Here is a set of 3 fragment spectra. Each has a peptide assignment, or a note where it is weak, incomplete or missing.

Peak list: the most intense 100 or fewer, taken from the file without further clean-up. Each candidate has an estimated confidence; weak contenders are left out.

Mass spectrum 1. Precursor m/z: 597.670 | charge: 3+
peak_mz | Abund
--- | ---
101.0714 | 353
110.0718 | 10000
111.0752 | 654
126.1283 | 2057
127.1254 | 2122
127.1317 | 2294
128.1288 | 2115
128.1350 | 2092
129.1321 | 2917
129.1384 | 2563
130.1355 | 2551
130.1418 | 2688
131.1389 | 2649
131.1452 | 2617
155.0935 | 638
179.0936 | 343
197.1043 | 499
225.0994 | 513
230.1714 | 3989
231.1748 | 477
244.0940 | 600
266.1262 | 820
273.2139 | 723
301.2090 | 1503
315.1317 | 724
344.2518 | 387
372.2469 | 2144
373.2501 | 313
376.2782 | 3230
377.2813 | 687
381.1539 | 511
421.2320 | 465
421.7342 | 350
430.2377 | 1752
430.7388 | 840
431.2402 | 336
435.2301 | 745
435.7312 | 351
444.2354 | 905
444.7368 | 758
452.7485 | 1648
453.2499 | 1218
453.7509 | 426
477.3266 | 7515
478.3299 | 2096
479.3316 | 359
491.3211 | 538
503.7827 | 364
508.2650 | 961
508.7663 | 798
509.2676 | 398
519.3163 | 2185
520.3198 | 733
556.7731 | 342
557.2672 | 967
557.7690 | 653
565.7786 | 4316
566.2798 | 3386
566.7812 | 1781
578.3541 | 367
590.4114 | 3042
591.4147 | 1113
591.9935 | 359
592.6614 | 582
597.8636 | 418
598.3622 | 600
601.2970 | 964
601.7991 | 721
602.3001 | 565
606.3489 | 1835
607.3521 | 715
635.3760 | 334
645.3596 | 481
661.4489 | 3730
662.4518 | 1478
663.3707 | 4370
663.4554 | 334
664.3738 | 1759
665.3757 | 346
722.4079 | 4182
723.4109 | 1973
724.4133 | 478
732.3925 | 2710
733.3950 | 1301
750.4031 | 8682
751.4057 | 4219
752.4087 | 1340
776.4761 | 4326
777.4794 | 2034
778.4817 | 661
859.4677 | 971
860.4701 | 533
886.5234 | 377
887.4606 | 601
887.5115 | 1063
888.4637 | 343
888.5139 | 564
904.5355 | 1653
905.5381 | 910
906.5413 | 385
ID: [TMT6plex]-AAFSGSHQDAITK[TMT6plex]
Probability correct: 99%
Protein match: 2-isopropylmalate synthase (leuA, Q24PE3)
Protein positions: 331-343
Measured neutral mass: 1789.988 Da
Specificity: one end was not made by the enzyme
Residues the ladder does not order: none
Peak assignments: 110.07 [H immonium] | 750.40 [b6] | 477.33 [y2] | 663.37 [b5] | 776.48 [y5] | 565.78 [b9++] | 751.41 [b6 iso1] | 722.41 [a6] | 230.17 [intact tag] | 661.45 [y4] | 566.28 [b9++ iso1] | 376.28 [y1] | 590.41 [y3] | 129.13 [reporter] | 732.39 [b6-H2O] | 130.14 [reporter] | 131.14 [reporter] | 131.15 [reporter] | 129.14 [reporter] | 130.14 [reporter] | 127.13 [reporter] | 519.32 [b3] | 372.25 [b2] | 127.13 [reporter] | 128.13 [reporter] | 478.33 [y2 iso1] | 128.14 [reporter] | 126.13 [reporter] | 777.48 [y5 iso1] | 723.41 [a6 iso1] | 606.35 [b4] | 566.78 [b9++ iso2] | 664.37 [b5 iso1] | 904.54 [y6] | 301.21 [b1] | 662.45 [y4 iso1] | 752.41 [b6 iso2] | 733.40 [b6-H2O iso1] | 591.41 [y3 iso1] | 887.51 [y6-NH3] | 859.47 [a7] | 557.27 [b9-NH3++] | 601.30 [b10++] | 508.27 [b8++] | 905.54 [y6 iso1] | 444.24 [b7++] | 266.13 [internal-HQ] | 508.77 [b8++ iso1] | 444.74 [b7++ iso1] | 435.23 [b7-H2O++] | 520.32 [b3 iso1] | 315.13 [internal-QDA] | 273.21 [a1] | 601.80 [b10++ iso1] | 607.35 [b4 iso1] | 377.28 [y1 iso1] | 778.48 [y5 iso2] | 111.08 [H immonium iso1] | 557.77 [b9-NH3++ iso1] | 887.46 [b7] | 244.09 [internal-QD] | 602.30 [b10++ iso2] | 888.51 [y6-NH3 iso1] | 491.32 [a3] | 860.47 [a7 iso1] | 225.10 [internal-SH] | 381.15 [internal-HQD] | 197.10 [internal-SH-CO] | 645.36 [b5-H2O] | 724.41 [a6 iso2] | 231.17 [intact tag iso1] | 509.27 [b8++ iso2] | 344.25 [a2] | 906.54 [y6 iso2] | 886.52 [y6-H2O] | 578.35 [a4] | 479.33 [y2 iso2] | 591.99 [prec-NH3+++] | 101.07 [Q immonium] | 435.73 [b7-H2O++ iso1] | 665.38 [b5 iso2] | 888.46 [b7 iso1] | 556.77 [b9-H2O++] | 635.38 [a5] | 663.46 [y4 iso2] | 373.25 [b2 iso1]

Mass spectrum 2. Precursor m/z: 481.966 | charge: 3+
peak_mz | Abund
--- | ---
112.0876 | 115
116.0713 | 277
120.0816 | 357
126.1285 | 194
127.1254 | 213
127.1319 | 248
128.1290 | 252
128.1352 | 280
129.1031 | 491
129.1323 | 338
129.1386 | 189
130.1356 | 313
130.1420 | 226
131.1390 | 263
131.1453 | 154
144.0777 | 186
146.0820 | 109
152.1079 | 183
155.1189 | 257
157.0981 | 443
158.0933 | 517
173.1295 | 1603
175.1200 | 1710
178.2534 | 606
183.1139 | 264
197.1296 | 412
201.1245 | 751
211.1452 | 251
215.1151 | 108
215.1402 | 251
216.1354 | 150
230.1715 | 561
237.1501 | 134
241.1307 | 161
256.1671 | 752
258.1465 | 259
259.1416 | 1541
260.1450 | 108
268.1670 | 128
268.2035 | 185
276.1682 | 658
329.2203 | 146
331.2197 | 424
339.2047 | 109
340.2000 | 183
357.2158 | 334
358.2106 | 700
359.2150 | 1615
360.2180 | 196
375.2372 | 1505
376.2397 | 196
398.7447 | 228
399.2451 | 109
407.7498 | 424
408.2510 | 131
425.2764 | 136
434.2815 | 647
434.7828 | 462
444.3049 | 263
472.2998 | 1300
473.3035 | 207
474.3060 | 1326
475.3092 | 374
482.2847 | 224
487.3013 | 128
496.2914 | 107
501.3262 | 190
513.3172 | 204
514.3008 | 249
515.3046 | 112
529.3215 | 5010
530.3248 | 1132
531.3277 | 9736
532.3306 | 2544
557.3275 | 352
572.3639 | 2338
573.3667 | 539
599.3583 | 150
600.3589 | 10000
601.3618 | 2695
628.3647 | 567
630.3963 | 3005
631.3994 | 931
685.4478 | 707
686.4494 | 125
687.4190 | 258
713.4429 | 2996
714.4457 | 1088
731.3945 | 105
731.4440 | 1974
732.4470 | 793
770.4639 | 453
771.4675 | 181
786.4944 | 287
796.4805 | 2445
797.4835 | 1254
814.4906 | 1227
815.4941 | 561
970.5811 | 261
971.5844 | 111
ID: [TMT6plex]-ELGALTVGVVTR
Probability correct: 99%
Protein match: Cell division protein FtsZ (ftsZ, B8FT51)
Protein positions: 123-134
Measured neutral mass: 1442.876 Da
Residues the ladder does not order: none
Peak assignments: 600.36 [b4] | 531.33 [y5] | 529.32 [b3] | 630.40 [y6] | 713.44 [b5] | 601.36 [b4 iso1] | 532.33 [y5 iso1] | 796.48 [b6-H2O] | 572.36 [a4] | 731.44 [y7] | 175.12 [y1] | 359.22 [b1] | 173.13 [internal-TV-CO] | 259.14 [y2-NH3] | 375.24 [y3] | 474.31 [y4] | 472.30 [b2] | 797.48 [b6-H2O iso1] | 814.49 [b6] | 530.32 [b3 iso1] | 714.45 [b5 iso1] | 631.40 [y6 iso1] | 732.45 [y7 iso1] | 256.17 [internal-VGV] | 201.12 [internal-TV] | 685.45 [a5] | 358.21 [y3-NH3] | 276.17 [y2] | 815.49 [b6 iso1] | 230.17 [intact tag] | 573.37 [a4 iso1] | 158.09 [y1-NH3] | 129.10 [internal-VG-CO] | 157.10 [internal-VG] | 331.22 [a1] | 197.13 [internal-LT-H2O] | 475.31 [y4 iso1] | 129.13 [reporter] | 357.22 [internal-TVGV] | 130.14 [reporter] | 786.49 [a6] | 128.14 [reporter] | 183.11 [internal-TV-H2O] | 131.14 [reporter] | 444.30 [a2] | 970.58 [b8] | 258.15 [internal-TVG] | 128.13 [reporter] | 215.14 [internal-LT] | 514.30 [y5-NH3] | 127.13 [reporter] | 130.14 [reporter] | 127.13 [reporter] | 473.30 [b2 iso1] | 513.32 [y5-H2O] | 376.24 [y3 iso1] | 360.22 [b1 iso1] | 126.13 [reporter] | 501.33 [a3] | 129.14 [reporter] | 131.15 [reporter] | 686.45 [a5 iso1] | 112.09 [R-NH3 immonium] | 515.30 [y5-NH3 iso1] | 971.58 [b8 iso1] | 260.15 [y2-NH3 iso1]

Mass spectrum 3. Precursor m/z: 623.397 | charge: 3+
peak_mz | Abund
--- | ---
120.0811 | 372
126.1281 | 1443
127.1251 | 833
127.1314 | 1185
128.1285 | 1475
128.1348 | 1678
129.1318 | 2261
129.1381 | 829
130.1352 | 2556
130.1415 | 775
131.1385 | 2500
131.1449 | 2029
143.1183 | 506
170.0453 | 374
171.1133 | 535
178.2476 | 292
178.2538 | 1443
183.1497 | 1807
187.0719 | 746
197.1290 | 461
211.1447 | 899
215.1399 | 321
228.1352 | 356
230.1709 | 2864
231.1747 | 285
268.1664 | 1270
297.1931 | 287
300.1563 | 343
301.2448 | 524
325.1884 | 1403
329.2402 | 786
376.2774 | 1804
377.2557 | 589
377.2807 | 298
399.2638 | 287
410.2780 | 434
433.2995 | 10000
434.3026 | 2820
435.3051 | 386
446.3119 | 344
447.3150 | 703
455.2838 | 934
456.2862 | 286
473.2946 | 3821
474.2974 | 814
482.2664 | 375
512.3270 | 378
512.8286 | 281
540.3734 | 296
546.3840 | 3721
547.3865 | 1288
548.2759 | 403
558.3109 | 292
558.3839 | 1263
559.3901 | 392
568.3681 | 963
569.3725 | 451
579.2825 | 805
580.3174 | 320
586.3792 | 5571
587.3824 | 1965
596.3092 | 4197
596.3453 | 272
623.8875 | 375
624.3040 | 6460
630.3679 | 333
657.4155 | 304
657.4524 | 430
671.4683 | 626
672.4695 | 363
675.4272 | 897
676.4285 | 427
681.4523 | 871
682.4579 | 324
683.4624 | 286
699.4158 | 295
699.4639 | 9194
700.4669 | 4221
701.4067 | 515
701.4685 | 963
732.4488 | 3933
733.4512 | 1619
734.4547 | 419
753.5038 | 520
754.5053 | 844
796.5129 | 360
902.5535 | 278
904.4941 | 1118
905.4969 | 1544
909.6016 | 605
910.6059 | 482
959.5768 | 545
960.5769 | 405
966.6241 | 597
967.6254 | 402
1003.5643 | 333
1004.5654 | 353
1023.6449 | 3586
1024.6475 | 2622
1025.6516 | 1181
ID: no confident match
Measured neutral mass: 1867.169 Da

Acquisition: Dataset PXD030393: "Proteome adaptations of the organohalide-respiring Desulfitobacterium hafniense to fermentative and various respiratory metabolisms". Organism: Desulfitobacterium hafniense DCB-2. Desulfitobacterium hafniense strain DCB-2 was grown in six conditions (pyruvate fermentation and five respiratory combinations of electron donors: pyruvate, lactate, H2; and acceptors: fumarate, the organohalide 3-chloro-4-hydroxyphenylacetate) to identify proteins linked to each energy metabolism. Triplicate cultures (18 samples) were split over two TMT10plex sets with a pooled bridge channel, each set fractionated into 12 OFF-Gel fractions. The peptides result from digestion with trypsin. The peptide ions were fragmented by HCD; the mass spectrometer was Orbitrap Fusion Lumos.